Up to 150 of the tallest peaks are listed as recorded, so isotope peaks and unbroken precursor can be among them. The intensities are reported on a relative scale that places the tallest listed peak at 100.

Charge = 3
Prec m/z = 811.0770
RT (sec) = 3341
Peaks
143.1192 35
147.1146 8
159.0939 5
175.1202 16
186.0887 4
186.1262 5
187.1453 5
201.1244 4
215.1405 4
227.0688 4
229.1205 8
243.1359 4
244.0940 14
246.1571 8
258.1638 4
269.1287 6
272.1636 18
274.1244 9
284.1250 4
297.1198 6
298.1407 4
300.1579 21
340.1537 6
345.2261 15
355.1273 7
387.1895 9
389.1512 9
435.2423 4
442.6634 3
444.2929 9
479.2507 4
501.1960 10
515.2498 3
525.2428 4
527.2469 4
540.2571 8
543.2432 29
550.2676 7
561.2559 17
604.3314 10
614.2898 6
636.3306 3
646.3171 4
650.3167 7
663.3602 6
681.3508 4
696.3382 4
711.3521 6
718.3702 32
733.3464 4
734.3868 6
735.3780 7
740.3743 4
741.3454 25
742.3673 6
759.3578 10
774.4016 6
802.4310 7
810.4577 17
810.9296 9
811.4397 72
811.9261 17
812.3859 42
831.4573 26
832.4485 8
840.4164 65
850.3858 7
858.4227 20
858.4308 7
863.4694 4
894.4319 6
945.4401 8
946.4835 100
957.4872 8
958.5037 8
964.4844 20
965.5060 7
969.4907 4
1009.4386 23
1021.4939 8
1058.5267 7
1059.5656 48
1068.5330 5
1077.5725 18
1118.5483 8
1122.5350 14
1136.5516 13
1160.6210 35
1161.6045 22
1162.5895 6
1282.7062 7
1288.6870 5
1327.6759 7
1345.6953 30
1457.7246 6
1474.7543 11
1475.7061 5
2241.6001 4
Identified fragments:
* 175.1202 = y1 +R
* 246.1571 = y2 +A
* 345.2261 = y3 +V
* 444.2929 = y4 +V
* 604.3314 = y5 +C[Carbamidomethyl]
* 718.3702 = y6 +N
* 831.4573 = y7 +L
* 946.4835 = y8 +D
* 1059.5656 = y9 +L
* 1160.6210 = y10 +T
* 1288.6870 = y11 +Q
* 1345.6953 = y12 +G
* 1474.7543 = y13 +E
* 300.1579 = b2 +[Carbamidomethyl]-IE
* 387.1895 = b3 +S
* 561.2559 = b5 +SS
* 759.3578 = b7 +PT
* 858.4227 = b8 +V
* 957.4872 = b9 +V
* 636.3306 = y11-17^2
* 1327.6759 = y12-18
* 1457.7246 = y13-17
* 543.2432 = b5-18
* 741.3454 = b7-18
* 840.4164 = b8-18
* 1068.5330 = b10-18
* 143.1192 = a1
* 272.1636 = a2
* 186.0887 = int(GQ)
* 187.1453 = int(TL-28)
* 201.1244 = int(TV)
* 215.1405 = int(TL)
* 229.1205 = int(VE)
Matches:
* [Carbamidomethyl]-IESSSPTVVEGQTLDLNC[Carbamidomethyl]VVAR (60%)
* IE[Carbamidomethyl]SSSPTVVEGQTLDLNC[Carbamidomethyl]VVAR (5%)
* another sequence or form (35%)
Too few site-determining ions to place the modification firmly.
Measured neutral mass: 2430.209 Da

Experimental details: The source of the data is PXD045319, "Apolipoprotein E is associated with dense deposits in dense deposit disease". The sample under study is from Homo sapiens. Sample details: material: laser-microdissected glomeruli (FFPE kidney biopsy); clinical group: C3 glomerulonephritis. Digestion was done with trypsin.